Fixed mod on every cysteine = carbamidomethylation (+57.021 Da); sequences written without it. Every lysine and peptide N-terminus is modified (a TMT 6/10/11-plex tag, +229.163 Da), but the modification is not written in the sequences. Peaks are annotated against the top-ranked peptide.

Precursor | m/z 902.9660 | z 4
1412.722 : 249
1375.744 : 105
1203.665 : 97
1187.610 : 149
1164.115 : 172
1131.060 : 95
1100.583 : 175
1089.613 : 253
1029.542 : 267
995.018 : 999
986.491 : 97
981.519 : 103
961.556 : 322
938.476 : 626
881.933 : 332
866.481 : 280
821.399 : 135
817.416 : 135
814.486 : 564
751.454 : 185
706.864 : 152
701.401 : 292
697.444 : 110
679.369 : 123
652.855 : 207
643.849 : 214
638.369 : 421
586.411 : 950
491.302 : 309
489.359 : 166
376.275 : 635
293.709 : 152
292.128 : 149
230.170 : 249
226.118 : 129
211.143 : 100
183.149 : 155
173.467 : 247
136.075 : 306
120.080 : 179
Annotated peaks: 376.275 -> y1 +K | 491.302 -> y2 +D | 638.369 -> y3 +F | 751.454 -> y4 +L | 866.481 -> y5 +D | 1029.542 -> y6 +Y | 1100.583 -> y7 +A | 1187.610 -> y8 +S | 1412.722 -> y10 +PQ | 706.864 -> y10++ | 701.401 -> b4 | 814.486 -> b5 +I | 961.556 -> b6 +F | 1089.613 -> b7 +Q | 1203.665 -> b8 +N | 1375.744 -> b10 +TA | 226.118 -> internal PQ | 292.128 -> internal YQ | 120.080 -> immonium F | 136.075 -> immonium Y | 230.170 -> intact tag
Candidate: LQTEIFQNTACVSIYQAPQSAYDLFDK
Probability: 0.99
PTMs: only the fixed ones; Molecular formula: C157[13C]8H252N36[15N]2O50S; Calculated monoisotopic mass: 3607.8274 Da; Share of listed intensity explained: 52%; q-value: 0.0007; Protein match: Putative ATP-binding cassette (ABC) transporter protein (CTHT_0046530, G0S9N5); Protein positions: 393-419; Taxon: Chaetomium thermophilum; Precursor neutral mass: 3607.835 Da; Order not fixed by the main ion series: L1-E4, T9-A10, C11-A17, P18-Q19

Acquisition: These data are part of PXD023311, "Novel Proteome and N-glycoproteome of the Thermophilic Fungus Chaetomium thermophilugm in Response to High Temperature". The sample derives from Thermochaetoides thermophila. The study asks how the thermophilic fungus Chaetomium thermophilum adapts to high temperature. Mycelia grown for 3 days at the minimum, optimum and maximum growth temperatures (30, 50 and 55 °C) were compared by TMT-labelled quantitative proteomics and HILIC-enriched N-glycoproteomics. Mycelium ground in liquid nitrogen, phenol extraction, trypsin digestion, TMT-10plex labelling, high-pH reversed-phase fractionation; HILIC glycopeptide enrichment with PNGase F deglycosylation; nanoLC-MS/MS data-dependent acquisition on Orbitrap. Digested with trypsin. Fragment spectra were generated by HCD and measured on Q Exactive Plus.